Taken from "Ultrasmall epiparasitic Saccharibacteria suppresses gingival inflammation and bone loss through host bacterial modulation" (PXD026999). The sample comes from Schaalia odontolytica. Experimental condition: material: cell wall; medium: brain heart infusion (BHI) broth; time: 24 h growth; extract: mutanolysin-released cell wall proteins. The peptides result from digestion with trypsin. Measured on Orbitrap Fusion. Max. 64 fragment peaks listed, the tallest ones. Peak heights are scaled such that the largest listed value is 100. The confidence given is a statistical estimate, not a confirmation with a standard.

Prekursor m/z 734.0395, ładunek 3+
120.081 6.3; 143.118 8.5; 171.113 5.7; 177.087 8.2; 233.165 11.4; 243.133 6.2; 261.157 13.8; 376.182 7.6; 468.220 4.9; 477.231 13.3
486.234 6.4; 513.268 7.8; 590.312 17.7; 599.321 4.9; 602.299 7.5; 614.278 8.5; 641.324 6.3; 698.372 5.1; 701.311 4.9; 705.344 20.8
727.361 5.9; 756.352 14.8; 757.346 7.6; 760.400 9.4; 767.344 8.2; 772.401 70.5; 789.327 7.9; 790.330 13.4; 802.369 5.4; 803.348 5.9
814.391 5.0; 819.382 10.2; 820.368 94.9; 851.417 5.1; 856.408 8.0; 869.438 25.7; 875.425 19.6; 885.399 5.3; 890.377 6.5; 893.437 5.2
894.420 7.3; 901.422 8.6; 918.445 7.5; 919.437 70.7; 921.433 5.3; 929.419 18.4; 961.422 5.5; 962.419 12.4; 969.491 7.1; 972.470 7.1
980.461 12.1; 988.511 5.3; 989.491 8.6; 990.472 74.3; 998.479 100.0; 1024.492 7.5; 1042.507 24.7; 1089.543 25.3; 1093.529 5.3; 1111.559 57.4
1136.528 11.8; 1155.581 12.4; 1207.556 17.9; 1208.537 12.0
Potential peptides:
1. AALEQGADIEIVAVN(deam)DLTDNK [almost certain]
Chemical formula: C93H154N24O37
Calculated mass: 2199.0907 Da
Bonds covered: 14 of 20
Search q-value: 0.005
Order not shown by the fragments: A1-Q5, G6-A7, N20-K21
Assignments:
internal VA-CO: 143.118
internal VA: 171.113
internal LE: 243.133
y2: 261.157
y3: 376.182
y4: 477.231
b5: 513.268
y5: 590.312
b7: 641.324
y6: 705.344
b8: 756.352
y7-NH3: 803.348
y7: 820.368
b9-H2O: 851.417
b9: 869.438
y8-H2O: 901.422
y8: 919.437
y9-H2O: 972.470
b10-H2O: 980.461
y9: 990.472
b10: 998.479
y10: 1089.543
b11: 1111.559